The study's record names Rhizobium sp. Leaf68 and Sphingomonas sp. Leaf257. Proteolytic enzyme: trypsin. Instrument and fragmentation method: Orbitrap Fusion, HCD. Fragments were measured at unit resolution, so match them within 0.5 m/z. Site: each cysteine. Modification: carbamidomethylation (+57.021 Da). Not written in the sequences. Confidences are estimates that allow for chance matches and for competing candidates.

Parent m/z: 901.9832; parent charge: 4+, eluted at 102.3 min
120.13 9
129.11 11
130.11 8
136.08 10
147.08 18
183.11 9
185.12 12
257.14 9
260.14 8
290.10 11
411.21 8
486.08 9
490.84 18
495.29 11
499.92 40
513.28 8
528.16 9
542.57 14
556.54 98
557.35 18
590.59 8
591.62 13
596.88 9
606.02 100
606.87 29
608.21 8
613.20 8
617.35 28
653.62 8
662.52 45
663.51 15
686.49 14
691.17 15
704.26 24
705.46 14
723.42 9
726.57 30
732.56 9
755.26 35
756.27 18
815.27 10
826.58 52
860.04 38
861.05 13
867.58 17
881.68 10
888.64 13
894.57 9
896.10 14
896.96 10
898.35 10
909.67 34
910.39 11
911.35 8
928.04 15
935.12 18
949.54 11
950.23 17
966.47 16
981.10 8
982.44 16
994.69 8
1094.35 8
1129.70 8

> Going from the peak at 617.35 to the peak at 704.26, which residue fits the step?
The interval measures 86.91 and matches serine (S), residue mass 87.03.

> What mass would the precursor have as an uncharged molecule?
The value is 3603.904 Da, the product of (m/z − 1.00728) and 4.

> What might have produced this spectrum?
PKRTDISSILVIGAGPIVIGQACEFDYSGTQAIK
Certainty: 99%
Other contenders: none close

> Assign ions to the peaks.
  120.13 imm(F)
  129.11 y1-18
  136.08 imm(Y)
  147.08 y1
  260.14 y2
  499.92 b9^2
  556.54 b10^2
  606.02 b11^2
  617.35 y6
  662.52 b12^2
  691.17 b13^2
  704.26 y7
  705.46 y7 iso1
  726.57 b14^2
  755.26 b15^2
  826.58 b24^3
  860.04 b17^2
  894.57 y16^2
  909.67 b18^2
  982.44 y9
  994.69 b20^2
  1094.35 b22^2

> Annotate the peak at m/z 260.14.
The ion y2 gives the peak at m/z 260.14; it corresponds to the last 2 residues (IK), charge 1+.

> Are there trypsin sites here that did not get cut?
2, on the C-terminal side of K2 and R3.